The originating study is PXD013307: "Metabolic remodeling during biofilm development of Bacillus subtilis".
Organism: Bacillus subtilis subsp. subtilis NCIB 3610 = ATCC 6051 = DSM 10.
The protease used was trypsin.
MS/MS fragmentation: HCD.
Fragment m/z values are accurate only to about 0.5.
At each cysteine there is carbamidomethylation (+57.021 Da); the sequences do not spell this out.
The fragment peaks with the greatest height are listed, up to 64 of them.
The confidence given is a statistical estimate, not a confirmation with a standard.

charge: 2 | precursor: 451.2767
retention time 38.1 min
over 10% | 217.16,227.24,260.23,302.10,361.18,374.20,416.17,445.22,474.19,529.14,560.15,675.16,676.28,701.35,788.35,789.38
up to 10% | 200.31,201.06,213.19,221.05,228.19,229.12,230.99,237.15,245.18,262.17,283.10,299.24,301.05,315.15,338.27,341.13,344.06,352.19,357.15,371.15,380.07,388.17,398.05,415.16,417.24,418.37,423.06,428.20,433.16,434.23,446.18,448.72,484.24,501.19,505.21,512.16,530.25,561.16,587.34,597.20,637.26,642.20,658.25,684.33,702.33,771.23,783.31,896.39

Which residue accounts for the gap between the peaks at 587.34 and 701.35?
Subtraction gives 114.01, which matches the residue mass of asparagine (N) (114.04).

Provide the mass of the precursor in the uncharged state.
Taking the proton mass 1.00728 off the m/z and then multiplying by 2 gives 900.539 Da.

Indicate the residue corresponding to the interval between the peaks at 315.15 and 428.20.
The gap equals 113.05 and corresponds to leucine or isoleucine (L/I), which has a residue mass of 113.08.

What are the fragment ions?
* 262.17 = y(2)
* 361.18 = y(3)
* 474.19 = y(4)
* 587.34 = y(5)
* 701.35 = y(6)
* 201.06 = b(2)
* 315.15 = b(3)
* 428.20 = b(4)
* 684.33 = y(6)-NH3
* 702.33 = y(6) M+1

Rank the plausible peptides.
SLNLLVSR
Conf.: very strong
Other possibilities: nothing close

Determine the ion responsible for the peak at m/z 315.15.
The peak at m/z 315.15 is assigned to b(3), which represents the first 3 residues (SLN), charge 1+.

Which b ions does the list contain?
b2, b3 and b4.

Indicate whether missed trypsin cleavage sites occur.
No site was missed.

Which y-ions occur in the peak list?
y2, y3, y4, y5 and y6.